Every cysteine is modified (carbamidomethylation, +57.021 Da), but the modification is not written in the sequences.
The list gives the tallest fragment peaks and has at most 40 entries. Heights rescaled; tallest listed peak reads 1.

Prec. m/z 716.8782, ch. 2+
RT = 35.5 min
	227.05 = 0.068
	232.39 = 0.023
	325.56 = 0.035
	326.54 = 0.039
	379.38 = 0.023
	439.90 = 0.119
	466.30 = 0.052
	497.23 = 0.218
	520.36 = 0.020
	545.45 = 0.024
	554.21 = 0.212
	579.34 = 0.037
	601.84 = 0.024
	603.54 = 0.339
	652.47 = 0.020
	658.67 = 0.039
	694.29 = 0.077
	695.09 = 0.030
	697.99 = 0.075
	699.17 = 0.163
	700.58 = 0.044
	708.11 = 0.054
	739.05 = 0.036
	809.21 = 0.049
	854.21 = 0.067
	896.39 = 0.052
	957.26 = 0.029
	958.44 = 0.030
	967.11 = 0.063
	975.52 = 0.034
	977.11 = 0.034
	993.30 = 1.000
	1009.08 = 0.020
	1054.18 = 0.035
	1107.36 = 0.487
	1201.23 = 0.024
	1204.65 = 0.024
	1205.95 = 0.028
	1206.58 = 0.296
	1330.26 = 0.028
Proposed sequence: LIVNPSDDLSFGR
Match confidence: 0.99
Mods: none | Chemical formula: C63H101N17O21 | Share of listed intensity explained: 77% | Bonds covered: 8 of 12 | Protein match: ATP-dependent DNA helicase (C8U37_10698, A0A2T5IMH2) | Position in protein: 400-412 | Observed mass: 1431.742 Da | Residues the ladder does not order: S10-R13
Fragment annotation:
* 227.05 = b2
* 439.90 = b4 or y8-H2O++
* 466.30 = y4
* 497.23 = y9++
* 520.36 = b5-NH3
* 554.21 = y10++
* 579.34 = y5
* 603.54 = y11++
* 694.29 = y6
* 695.09 = y6 13C
* 809.21 = y7
* 854.21 = b8
* 896.39 = y8
* 993.30 = y9
* 1107.36 = y10
* 1206.58 = y11

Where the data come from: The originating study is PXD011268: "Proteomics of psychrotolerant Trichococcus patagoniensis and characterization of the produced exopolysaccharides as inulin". The sample was obtained from Trichococcus patagoniensis. Conditions of this sample: strain: DSM 18806T; material: cells; treatment: growth at 30 °C; extract: French press lysate, in-gel tryptic digest; fraction: gel slice a. Digestion enzyme: trypsin. For these measurements the instrument was LTQ Orbitrap and fragmentation was done by CID. Fragment tolerance: 0.5 m/z.